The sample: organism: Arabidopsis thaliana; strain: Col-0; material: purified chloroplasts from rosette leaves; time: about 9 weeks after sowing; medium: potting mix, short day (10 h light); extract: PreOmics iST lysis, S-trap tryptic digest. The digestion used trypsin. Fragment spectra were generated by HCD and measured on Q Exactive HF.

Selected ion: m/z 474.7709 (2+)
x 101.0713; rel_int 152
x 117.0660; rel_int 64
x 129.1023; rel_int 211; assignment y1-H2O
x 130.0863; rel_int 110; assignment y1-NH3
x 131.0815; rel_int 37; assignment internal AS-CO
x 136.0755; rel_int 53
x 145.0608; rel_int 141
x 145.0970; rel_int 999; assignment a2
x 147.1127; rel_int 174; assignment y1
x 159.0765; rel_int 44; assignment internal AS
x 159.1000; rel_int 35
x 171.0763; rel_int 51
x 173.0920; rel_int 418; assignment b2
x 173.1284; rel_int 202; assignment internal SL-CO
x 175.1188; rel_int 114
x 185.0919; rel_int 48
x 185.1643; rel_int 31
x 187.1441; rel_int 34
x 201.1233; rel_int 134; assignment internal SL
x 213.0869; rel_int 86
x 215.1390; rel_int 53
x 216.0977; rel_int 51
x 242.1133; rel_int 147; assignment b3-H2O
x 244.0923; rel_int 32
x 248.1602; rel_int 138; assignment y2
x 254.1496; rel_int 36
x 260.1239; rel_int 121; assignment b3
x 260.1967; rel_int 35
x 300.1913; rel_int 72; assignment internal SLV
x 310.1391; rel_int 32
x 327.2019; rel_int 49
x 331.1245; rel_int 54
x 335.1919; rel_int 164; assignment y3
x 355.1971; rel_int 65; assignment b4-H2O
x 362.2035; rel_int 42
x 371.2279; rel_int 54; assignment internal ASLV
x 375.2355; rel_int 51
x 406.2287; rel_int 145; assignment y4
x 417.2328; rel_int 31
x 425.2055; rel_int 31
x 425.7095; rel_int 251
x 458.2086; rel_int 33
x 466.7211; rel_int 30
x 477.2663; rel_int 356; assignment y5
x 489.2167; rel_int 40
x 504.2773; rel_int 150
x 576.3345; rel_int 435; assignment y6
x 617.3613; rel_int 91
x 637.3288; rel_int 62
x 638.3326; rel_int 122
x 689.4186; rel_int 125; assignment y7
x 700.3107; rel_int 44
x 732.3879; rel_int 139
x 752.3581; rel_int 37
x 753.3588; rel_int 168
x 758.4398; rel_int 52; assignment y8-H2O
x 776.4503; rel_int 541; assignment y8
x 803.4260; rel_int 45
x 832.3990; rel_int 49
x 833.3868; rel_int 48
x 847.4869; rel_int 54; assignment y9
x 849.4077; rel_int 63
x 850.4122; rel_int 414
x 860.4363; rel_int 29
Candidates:
* TASLVAASTK [99%]
Mods: none
Chemical formula: C40H73N11O15
Calculated monoisotopic mass: 947.5288 Da
Share of listed intensity explained: 61%
Bond coverage: 9 of 9
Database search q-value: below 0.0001
Stretches of unproven order: none